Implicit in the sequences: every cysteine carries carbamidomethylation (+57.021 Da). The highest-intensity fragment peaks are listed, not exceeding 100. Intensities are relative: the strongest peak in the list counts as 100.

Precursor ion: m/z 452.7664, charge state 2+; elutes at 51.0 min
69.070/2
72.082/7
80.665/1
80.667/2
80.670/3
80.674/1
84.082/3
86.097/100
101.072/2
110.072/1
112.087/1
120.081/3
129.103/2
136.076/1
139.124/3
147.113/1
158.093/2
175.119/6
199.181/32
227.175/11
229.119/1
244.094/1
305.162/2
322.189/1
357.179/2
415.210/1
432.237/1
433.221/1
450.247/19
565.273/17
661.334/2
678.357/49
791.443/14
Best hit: ILLDQFR
Probability correct: 99%
Elemental formula: C42H69N11O11; Calculated monoisotopic mass: 903.5178 Da; Precursor mass error: +0.5 ppm; Explained intensity: 90%; Backbone bonds with an ion: 6 of 6; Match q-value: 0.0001; Protein match: Putative calmodulin; Similar to 16 kDa calcium-binding protein (G4VR57); Position in protein: 5-11; Protein's organism: Schistosoma mansoni; Order not shown by the fragments: none
Assignments:
y1+: 175.119
y2+: 322.189
y3+: 450.247
y4+: 565.273
y5+: 678.357
y6+: 791.443
b2+: 227.175
y1-NH3+: 158.093
y2-NH3+: 305.162
y3-H2O+: 432.237
y3-NH3+: 433.221
y5-NH3+: 661.334
a2+: 199.181
int LD: 229.119
int DQ: 244.094
int LDQ: 357.179
imm. L/I: 86.097
imm. Q: 101.072
imm. R-NH3: 112.087
imm. F: 120.081

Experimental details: Taxon: Schistosoma mansoni. Experimental condition: material: esophageal fragment; time: adult, 45 days after mouse infection. Protease for the digest: trypsin.